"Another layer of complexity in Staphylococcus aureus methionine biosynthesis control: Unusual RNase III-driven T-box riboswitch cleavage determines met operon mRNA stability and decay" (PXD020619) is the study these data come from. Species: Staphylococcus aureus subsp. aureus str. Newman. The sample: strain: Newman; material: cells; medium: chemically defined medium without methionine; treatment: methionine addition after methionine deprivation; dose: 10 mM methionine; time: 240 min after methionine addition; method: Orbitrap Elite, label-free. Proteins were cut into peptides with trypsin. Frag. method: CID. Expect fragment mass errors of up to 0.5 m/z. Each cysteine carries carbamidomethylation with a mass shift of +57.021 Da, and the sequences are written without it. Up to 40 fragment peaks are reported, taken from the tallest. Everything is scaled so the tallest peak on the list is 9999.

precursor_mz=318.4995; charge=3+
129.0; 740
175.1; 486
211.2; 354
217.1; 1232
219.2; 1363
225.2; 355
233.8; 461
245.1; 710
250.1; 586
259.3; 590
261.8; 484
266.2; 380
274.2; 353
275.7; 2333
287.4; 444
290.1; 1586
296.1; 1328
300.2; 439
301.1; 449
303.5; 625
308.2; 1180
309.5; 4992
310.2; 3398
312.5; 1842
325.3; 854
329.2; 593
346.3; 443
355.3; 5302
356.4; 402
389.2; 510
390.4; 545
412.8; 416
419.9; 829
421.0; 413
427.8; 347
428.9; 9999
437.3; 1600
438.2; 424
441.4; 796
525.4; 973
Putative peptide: PFGSKFDR
Estimated confidence: almost certain
Modified residues: none
Chemical formula: C44H64N12O12
Theoretical neutral mass: 952.4767 Da
Matched intensity: 49%
Cleavages seen: 6 of 7
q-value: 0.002
Precursor neutral mass: 952.477 Da
Specificity: one end was not made by the enzyme
Order not fixed by the main ion series: G3-S4
Peak annotations:
129.0; 740 [?]
175.1; 486 [y1]
211.2; 354 [?]
217.1; 1232 [a2]
219.2; 1363 [y3++]
225.2; 355 [?]
233.8; 461 [?]
245.1; 710 [b2]
250.1; 586 [?]
259.3; 590 [?]
261.8; 484 [?]
266.2; 380 [?]
274.2; 353 [?]
275.7; 2333 [?]
287.4; 444 [?]
290.1; 1586 [y2]
296.1; 1328 [?]
300.2; 439 [?]
301.1; 449 [?]
303.5; 625 [?]
308.2; 1180 [?]
309.5; 4992 [?]
310.2; 3398 [?]
312.5; 1842 [p-H2O+++]
325.3; 854 [?]
329.2; 593 [?]
346.3; 443 [?]
355.3; 5302 [y6++]
356.4; 402 [?]
389.2; 510 [b4]
390.4; 545 [?]
412.8; 416 [?]
419.9; 829 [?]
421.0; 413 [?]
427.8; 347 [?]
428.9; 9999 [y7++]
437.3; 1600 [y3]
438.2; 424 [y3 13C]
441.4; 796 [?]
525.4; 973 [?]